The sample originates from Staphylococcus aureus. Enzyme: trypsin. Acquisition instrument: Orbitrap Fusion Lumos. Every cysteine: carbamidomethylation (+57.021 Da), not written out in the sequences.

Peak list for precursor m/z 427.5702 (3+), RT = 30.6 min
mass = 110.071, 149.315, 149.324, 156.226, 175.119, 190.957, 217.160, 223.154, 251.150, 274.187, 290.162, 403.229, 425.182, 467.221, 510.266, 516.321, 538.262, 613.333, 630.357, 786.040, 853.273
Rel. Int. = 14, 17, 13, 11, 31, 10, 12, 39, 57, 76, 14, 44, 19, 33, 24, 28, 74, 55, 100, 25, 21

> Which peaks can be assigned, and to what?
175.119: y1 +R, 274.187: y2 +V, 403.229: y3 +E, 630.357: y5 +NL, 251.150: b2 +HI, 467.221: b4 +SE, 538.262: b5 +A, 613.333: y5-17, 223.154: a2, 510.266: a5, 110.071: immonium H

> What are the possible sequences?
{"HISEALNLEVR": "secure, 99%"}

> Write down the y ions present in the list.
y1, y2, y3 and y5.